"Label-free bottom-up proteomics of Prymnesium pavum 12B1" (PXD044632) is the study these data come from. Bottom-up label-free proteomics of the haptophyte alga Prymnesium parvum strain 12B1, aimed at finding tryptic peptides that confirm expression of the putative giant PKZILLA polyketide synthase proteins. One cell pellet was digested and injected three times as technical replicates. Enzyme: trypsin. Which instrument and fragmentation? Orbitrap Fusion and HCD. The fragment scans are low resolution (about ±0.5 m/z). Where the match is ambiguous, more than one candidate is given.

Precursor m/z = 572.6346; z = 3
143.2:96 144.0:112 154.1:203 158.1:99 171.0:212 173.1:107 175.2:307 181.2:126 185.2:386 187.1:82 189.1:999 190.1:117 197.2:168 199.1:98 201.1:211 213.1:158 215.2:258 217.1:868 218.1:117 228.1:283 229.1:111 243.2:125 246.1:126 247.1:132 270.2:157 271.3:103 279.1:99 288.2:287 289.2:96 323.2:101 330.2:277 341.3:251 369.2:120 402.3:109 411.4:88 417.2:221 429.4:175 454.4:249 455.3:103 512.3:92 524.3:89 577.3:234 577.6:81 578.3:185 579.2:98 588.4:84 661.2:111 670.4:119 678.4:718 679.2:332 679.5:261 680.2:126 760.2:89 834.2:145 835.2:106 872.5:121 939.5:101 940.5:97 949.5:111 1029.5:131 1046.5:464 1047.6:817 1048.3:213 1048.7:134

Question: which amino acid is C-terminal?
Arginine, R.

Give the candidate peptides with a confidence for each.
SELVKIPDGVTC[+57.0215]EIR
Reliability: very high, 99%
Other contenders: none

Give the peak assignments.
158.1,y1-NH3
175.2,y1
189.1,a2
199.1,b2-H2O
217.1,b2
288.2,y2
330.2,b3
417.2,y3
577.3,y4
670.4,b6
678.4,y5
679.2,y5 M+1
939.5,b9
949.5,y8
1029.5,y9-NH3
1046.5,y9

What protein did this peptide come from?
Large ribosomal subunit protein uL6 alpha-beta domain-containing protein (AB1Y20_003292, A0AB34JEE3), residues 7 to 21.

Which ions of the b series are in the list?
b2, b3, b6 and b9.

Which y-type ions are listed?
y1, y2, y3, y4, y5, y8 and y9.